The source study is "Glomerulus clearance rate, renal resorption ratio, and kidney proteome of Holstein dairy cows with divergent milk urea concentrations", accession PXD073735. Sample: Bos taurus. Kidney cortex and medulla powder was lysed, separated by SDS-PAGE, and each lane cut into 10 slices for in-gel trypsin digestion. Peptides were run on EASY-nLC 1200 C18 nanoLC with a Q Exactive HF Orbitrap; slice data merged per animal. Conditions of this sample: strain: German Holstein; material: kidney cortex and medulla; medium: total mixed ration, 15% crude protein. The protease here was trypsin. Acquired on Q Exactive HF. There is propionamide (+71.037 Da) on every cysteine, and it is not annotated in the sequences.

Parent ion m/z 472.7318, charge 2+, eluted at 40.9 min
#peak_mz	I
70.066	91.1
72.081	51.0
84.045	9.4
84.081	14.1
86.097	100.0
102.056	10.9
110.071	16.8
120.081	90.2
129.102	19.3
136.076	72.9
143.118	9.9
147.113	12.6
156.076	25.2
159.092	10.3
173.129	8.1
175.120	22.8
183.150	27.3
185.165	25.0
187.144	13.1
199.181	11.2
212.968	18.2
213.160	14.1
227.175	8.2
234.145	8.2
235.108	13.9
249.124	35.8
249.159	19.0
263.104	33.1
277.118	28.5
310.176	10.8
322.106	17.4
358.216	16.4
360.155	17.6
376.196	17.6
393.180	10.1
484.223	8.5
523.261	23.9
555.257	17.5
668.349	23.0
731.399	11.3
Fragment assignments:
147.113,y1
310.176,y2
484.223,y3
555.257,y4
668.349,y5
277.118,b2
129.102,y1-H2O
249.124,a2
84.045,E-H2O immonium
84.081,K-NH3 immonium
86.097,L/I immonium
102.056,E immonium
120.081,F immonium
136.076,Y immonium
Proposed sequence: FEIACYK
How sure: very strong
Alternative assignments: n/a
Modifications: only the fixed ones | Monoisotopic mass: 943.4473 Da | Share of listed intensity explained: 46% | Cleavages seen: 5 of 6 | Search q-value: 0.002 | Protein's organism: Bos taurus